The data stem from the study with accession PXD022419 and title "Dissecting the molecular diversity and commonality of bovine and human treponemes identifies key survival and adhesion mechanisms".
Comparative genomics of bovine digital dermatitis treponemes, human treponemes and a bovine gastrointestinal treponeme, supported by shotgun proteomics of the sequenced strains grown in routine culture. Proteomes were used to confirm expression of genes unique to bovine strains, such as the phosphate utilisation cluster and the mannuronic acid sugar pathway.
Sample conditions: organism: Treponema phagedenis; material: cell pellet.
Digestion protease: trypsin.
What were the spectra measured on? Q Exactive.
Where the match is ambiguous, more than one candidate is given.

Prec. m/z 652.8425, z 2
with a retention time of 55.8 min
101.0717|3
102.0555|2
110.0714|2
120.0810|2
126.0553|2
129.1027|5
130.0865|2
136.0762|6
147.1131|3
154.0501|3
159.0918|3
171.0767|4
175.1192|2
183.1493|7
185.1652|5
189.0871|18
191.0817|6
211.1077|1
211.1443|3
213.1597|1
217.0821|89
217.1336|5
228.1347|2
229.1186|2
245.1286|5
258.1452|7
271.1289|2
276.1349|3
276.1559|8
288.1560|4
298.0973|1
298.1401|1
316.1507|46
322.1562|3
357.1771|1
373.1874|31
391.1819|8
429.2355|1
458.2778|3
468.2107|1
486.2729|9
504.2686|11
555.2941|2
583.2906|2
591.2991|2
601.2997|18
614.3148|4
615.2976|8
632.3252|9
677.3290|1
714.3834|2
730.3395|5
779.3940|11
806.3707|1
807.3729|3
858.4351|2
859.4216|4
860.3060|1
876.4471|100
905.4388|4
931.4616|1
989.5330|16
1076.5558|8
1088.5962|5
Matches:
- SEVLPFQIDEK - high, 99%
PTMs: none
Elemental formula: C59H93N13O20
Mass error: +3.4 ppm
Backbone bonds with an ion: 9 of 10
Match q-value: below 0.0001
Order taken from the database: S1-E2
Fragment ions:
101.0717|3 <imm Q>
102.0555|2 <imm E>
110.0714|2 <unknown>
120.0810|2 <imm F>
126.0553|2 <unknown>
129.1027|5 <y1-18>
130.0865|2 <y1-17>
136.0762|6 <unknown>
147.1131|3 <y1>
154.0501|3 <unknown>
159.0918|3 <unknown>
171.0767|4 <unknown>
175.1192|2 <unknown>
183.1493|7 <internal LP-28>
185.1652|5 <internal VL-28>
189.0871|18 <a2>
191.0817|6 <unknown>
211.1077|1 <internal EV-18>
211.1443|3 <internal LP>
213.1597|1 <internal VL>
217.0821|89 <b2>
217.1336|5 <internal PF-28>
228.1347|2 <unknown>
229.1186|2 <internal EV>
245.1286|5 <internal PF>
258.1452|7 <y2-18>
271.1289|2 <unknown>
276.1349|3 <internal FQ>
276.1559|8 <y2>
288.1560|4 <a3>
298.0973|1 <unknown>
298.1401|1 <b3-18>
316.1507|46 <b3>
322.1562|3 <unknown>
357.1771|1 <internal QID>
373.1874|31 <internal PFQ>
391.1819|8 <y3>
429.2355|1 <b4>
458.2778|3 <unknown>
468.2107|1 <unknown>
486.2729|9 <internal LPFQ>
504.2686|11 <y4>
555.2941|2 <unknown>
583.2906|2 <unknown>
591.2991|2 <unknown>
601.2997|18 <internal PFQID>
614.3148|4 <y5-18>
615.2976|8 <y5-17>
632.3252|9 <y5>
677.3290|1 <unknown>
714.3834|2 <unknown>
730.3395|5 <internal PFQIDE>
779.3940|11 <y6>
806.3707|1 <unknown>
807.3729|3 <unknown>
858.4351|2 <y7-18>
859.4216|4 <y7-17>
860.3060|1 <unknown>
876.4471|100 <y7>
905.4388|4 <unknown>
931.4616|1 <unknown>
989.5330|16 <y8>
1076.5558|8 <unknown>
1088.5962|5 <y9>